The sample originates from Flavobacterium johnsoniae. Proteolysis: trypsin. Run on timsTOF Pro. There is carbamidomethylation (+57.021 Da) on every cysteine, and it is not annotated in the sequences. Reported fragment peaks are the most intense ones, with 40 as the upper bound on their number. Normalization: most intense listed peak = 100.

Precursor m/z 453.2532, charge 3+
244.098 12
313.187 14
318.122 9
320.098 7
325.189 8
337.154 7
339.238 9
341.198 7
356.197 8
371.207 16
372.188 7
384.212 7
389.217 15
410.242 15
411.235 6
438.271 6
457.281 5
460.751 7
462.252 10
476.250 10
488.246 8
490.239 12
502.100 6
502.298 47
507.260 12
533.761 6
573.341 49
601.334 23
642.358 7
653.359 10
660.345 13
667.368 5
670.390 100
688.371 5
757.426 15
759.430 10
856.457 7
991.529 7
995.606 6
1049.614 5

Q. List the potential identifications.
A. GPVIAYSPAIQNK (almost certain)

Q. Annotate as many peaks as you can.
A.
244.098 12 ?
313.187 14 internal AIQ
318.122 9 ?
320.098 7 ?
325.189 8 ?
337.154 7 ?
339.238 9 ?
341.198 7 ?
356.197 8 internal IQN
371.207 16 y3-H2O
372.188 7 y3-NH3
384.212 7 ?
389.217 15 y3
410.242 15 internal PAIQ
411.235 6 ?
438.271 6 b5
457.281 5 ?
460.751 7 y8^2+
462.252 10 ?
476.250 10 ?
488.246 8 ?
490.239 12 ?
502.100 6 ?
502.298 47 y4
507.260 12 ?
533.761 6 ?
573.341 49 y5
601.334 23 b6
642.358 7 y12-NH3^2+
653.359 10 y6-NH3
660.345 13 ?
667.368 5 ?
670.390 100 y6
688.371 5 b7
757.426 15 y7
759.430 10 ?
856.457 7 b9
991.529 7 y9
995.606 6 ?
1049.614 5 ?